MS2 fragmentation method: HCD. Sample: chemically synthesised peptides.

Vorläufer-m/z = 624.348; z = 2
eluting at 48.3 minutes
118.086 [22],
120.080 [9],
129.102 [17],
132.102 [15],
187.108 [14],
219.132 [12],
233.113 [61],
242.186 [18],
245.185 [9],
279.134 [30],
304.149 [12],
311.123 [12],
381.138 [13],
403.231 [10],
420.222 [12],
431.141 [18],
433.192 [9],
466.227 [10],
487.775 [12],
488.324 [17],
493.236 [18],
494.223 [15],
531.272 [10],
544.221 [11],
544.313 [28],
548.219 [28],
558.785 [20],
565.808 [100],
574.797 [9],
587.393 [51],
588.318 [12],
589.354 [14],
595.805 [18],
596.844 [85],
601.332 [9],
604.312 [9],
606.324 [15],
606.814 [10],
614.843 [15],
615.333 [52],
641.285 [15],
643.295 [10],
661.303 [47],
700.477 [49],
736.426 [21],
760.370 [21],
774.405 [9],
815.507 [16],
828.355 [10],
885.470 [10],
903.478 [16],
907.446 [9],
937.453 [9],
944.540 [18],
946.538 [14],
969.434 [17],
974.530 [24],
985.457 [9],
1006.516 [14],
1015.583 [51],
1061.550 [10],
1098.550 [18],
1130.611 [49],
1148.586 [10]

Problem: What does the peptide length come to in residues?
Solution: Peptide length = 11 residues.

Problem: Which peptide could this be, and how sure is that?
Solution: IKVFVLDEADV
Confidence: firm

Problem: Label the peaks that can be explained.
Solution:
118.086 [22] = y(1),
120.080 [9] = imm F,
129.102 [17] = ?,
132.102 [15] = ?,
187.108 [14] = ?,
219.132 [12] = ?,
233.113 [61] = y(2),
242.186 [18] = b(2),
245.185 [9] = ?,
279.134 [30] = ?,
304.149 [12] = y(3),
311.123 [12] = ?,
381.138 [13] = ?,
403.231 [10] = ?,
420.222 [12] = ?,
431.141 [18] = internal DEAD,
433.192 [9] = y(4),
466.227 [10] = ?,
487.775 [12] = ?,
488.324 [17] = b(4),
493.236 [18] = ?,
494.223 [15] = ?,
531.272 [10] = ?,
544.221 [11] = ?,
544.313 [28] = ?,
548.219 [28] = y(5),
558.785 [20] = ?,
565.808 [100] = b(10)^2,
574.797 [9] = ?,
587.393 [51] = b(5),
588.318 [12] = ?,
589.354 [14] = ?,
595.805 [18] = ?,
596.844 [85] = ?,
601.332 [9] = ?,
604.312 [9] = ?,
606.324 [15] = ?,
606.814 [10] = ?,
614.843 [15] = ?,
615.333 [52] = ?,
641.285 [15] = ?,
643.295 [10] = y(6)-H2O,
661.303 [47] = y(6),
700.477 [49] = b(6),
736.426 [21] = ?,
760.370 [21] = y(7),
774.405 [9] = ?,
815.507 [16] = b(7),
828.355 [10] = ?,
885.470 [10] = ?,
903.478 [16] = ?,
907.446 [9] = y(8),
937.453 [9] = ?,
944.540 [18] = b(8),
946.538 [14] = ?,
969.434 [17] = ?,
974.530 [24] = ?,
985.457 [9] = ?,
1006.516 [14] = y(9),
1015.583 [51] = b(9),
1061.550 [10] = ?,
1098.550 [18] = ?,
1130.611 [49] = b(10),
1148.586 [10] = ?

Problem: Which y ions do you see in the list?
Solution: y1, y2, y3, y4, y5, y6, y7, y8 and y9.

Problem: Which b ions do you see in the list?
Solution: b2, b4, b5, b6, b7, b8, b9 and b10.

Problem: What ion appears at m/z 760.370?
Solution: The peak at m/z 760.370 belongs to y(7), i.e. the last 7 residues (VLDEADV), charge 1+.

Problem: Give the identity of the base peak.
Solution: The identity of the m/z 565.808 peak is b(10)^2: the first 10 residues (IKVFVLDEAD), charge 2+.